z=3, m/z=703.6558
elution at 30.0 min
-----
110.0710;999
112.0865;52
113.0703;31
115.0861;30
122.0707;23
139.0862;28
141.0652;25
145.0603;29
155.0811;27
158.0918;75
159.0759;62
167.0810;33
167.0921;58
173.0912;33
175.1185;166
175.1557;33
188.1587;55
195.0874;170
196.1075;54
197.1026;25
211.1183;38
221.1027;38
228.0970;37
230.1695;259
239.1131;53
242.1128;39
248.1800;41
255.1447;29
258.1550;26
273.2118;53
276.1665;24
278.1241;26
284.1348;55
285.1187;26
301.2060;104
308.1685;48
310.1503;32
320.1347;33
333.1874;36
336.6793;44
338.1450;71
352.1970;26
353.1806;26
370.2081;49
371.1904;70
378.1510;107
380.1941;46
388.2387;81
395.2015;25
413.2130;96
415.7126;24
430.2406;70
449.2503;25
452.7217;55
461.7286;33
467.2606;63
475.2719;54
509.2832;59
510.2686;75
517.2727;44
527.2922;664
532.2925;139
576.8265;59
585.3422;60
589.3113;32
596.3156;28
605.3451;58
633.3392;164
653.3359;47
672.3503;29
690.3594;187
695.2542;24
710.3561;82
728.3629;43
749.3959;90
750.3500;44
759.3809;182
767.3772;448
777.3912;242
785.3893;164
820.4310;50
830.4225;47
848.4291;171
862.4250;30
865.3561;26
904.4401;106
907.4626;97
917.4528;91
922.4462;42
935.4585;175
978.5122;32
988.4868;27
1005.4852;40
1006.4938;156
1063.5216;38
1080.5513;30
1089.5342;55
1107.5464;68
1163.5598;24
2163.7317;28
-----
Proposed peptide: (tmt)-ASSGTGSASATHGGGS(ph)PPGTR - 0.99
Calculated monoisotopic mass: 2107.9487 Da
Precursor error: -1.5 ppm
Share of listed intensity explained: 77%
Cleavages seen: 17 of 20
Protein match: Large proline-rich protein BAG6 (BAG6, P46379)
Protein positions: 98-118
Observed mass: 2107.946 Da
Peptide ends: one end was not made by the enzyme
Explained peaks: 110.0710 -> imm(H) | 112.0865 -> imm(R-NH3) | 141.0652 -> internal GT-H2O | 145.0603 -> internal SG | 155.0811 -> internal PG | 158.0918 -> y(1)-NH3 | 159.0759 -> internal GT | 167.0921 -> internal HG-CO | 173.0912 -> internal AT | 175.1185 -> y(1) | 195.0874 -> internal HG | 211.1183 -> internal TH-CO | 221.1027 -> internal TH-H2O | 230.1695 -> whole tag | 239.1131 -> internal TH | 255.1447 -> y(5)-H2O++ | 258.1550 -> y(2)-H2O | 273.2118 -> a(1) | 276.1665 -> y(2) | 301.2060 -> b(1) | 310.1503 -> internal ATH | 333.1874 -> y(3) | 353.1806 -> internal PPGT | 388.2387 -> b(2) | 413.2130 -> y(4)-NH3 | 430.2406 -> y(4) | 452.7217 -> y(10)-H3PO4++ | 475.2719 -> b(3) | 509.2832 -> y(5)-H2O | 510.2686 -> y(5)-NH3 | 527.2922 -> y(5) | 532.2925 -> b(4) | 596.3156 -> y(6)-H3PO4 | 605.3451 -> a(5) | 633.3392 -> b(5) | 653.3359 -> y(7)-H3PO4 | 672.3503 -> b(6)-H2O | 690.3594 -> b(6) | 710.3561 -> y(8)-H3PO4 | 749.3959 -> a(7) | 759.3809 -> b(7)-H2O | 767.3772 -> y(9)-H3PO4 | 777.3912 -> b(7) | 820.4310 -> a(8) | 830.4225 -> b(8)-H2O | 848.4291 -> b(8) | 865.3561 -> y(9) | 904.4401 -> y(10)-H3PO4 | 907.4626 -> a(9) | 917.4528 -> b(9)-H2O | 935.4585 -> b(9) | 988.4868 -> b(10)-H2O | 1005.4852 -> y(11)-H3PO4 | 1006.4938 -> b(10) | 1089.5342 -> b(11)-H2O | 1107.5464 -> b(11) | 1163.5598 -> y(13)-H3PO4

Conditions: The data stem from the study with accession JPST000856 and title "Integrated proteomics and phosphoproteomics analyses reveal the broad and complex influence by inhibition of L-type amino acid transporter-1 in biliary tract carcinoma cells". This one is from Homo sapiens. The sample: strain: KKU-100; material: biliary tract cancer cells; extract: IMAC phosphopeptide enrichment. Enzymatic digestion was performed using trypsin. The measurements were made on Q Exactive.